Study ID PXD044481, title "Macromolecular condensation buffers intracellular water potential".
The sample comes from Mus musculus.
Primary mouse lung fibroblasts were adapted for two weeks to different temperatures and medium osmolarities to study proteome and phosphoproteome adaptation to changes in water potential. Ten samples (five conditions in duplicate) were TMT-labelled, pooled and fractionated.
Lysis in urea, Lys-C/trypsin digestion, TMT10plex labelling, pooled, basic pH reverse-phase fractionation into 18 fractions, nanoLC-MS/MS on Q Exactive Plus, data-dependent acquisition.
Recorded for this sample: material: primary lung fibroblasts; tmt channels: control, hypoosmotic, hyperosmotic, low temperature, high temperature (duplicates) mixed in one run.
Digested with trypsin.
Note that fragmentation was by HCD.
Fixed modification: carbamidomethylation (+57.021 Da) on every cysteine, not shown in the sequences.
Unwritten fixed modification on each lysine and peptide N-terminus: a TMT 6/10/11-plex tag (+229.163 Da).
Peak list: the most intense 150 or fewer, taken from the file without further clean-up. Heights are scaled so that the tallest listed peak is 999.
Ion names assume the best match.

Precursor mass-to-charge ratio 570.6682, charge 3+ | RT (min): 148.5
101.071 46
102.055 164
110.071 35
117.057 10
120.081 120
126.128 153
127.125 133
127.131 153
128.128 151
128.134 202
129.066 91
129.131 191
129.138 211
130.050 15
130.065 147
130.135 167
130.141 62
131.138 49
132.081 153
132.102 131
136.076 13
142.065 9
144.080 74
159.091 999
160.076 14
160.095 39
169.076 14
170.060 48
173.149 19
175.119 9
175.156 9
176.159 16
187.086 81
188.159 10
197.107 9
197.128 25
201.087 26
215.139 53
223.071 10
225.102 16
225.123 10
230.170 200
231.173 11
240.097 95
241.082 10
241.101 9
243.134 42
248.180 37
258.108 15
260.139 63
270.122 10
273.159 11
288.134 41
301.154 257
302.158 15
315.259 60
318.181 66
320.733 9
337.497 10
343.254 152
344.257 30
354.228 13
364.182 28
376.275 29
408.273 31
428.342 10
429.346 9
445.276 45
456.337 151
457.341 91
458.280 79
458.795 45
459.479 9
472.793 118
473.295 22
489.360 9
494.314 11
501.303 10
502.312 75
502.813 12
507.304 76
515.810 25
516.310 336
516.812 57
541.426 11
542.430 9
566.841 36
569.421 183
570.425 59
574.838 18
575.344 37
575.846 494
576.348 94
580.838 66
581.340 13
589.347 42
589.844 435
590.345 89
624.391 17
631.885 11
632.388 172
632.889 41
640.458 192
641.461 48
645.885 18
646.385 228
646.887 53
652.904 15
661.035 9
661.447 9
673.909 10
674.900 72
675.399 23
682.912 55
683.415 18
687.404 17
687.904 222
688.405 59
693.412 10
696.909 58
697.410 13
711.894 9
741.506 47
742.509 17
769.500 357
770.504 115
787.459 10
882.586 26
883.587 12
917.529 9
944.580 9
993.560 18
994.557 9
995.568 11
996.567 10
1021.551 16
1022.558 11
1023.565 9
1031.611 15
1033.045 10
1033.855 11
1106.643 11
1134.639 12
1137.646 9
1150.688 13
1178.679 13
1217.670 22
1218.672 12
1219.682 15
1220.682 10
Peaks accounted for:
imm(E)	102.06
imm(F)	120.08
tag reporter	126.13
tag reporter	127.13
tag reporter	127.13
tag reporter	128.13
tag reporter	128.13
tag reporter	129.13
tag reporter	129.14
tag reporter	130.14
tag reporter	130.14
tag reporter	131.14
y1	132.10
imm(W)	159.09
imm(W) 13C	160.10
int(LT-H2O)	197.13
int(LT)	215.14
intact tag	230.17
intact tag 13C	231.17
int(TW-CO)	260.14
int(TW-H2O)	270.12
int(TW)	288.13
a1	315.26
y2	318.18
b1	343.25
b1 13C	344.26
b3++	408.27
b2	458.28
b4++	472.79
b4++ 13C	473.30
b5-H2O++	507.30
b5++	516.31
b5++ 13C	516.81
b6-H2O++	580.84
b6-H2O++ 13C	581.34
b6++	589.84
b6++ 13C	590.35
b7++	646.39
b7++ 13C	646.89
b8-H2O++	687.90
b8-H2O++ 13C	688.41
b8++	696.91
b8++ 13C	697.41
b4	944.58
b5	1031.61
a6	1150.69
b6	1178.68
ID: LDKESFLTWL
Match probability: 99%
Molecular formula: C76[13C]8H130N14[15N]2O21
Cleavages seen: 9 of 9
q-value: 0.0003